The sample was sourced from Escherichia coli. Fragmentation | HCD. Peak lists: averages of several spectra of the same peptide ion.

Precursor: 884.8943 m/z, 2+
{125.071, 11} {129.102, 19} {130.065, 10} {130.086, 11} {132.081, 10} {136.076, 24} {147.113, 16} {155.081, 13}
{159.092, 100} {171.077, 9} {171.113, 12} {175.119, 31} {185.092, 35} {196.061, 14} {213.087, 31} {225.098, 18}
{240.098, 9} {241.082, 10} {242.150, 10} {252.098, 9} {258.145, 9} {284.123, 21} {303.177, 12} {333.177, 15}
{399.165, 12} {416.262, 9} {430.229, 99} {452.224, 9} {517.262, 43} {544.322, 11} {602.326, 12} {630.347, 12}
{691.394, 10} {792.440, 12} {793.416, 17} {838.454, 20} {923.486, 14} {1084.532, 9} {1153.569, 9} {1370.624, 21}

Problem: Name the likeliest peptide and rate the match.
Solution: DPWGNDYQYLSPGEK, probability 99%

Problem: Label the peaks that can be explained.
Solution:
y(1) +K	147.11
y(3) +GE	333.18
y(4) +P	430.23
y(5) +S	517.26
y(6) +L	630.35
y(7) +Y	793.42
y(9) +YQ	1084.53
y(12) +GND	1370.62
b(2) +DP	213.09
b(3) +W	399.17
y(1)-18	129.10
y(1)-17	130.09
y(2)-18	258.15
a(2)	185.09
int(PG)	155.08
int(PGE)	284.12
imm. Y	136.08
imm. W	159.09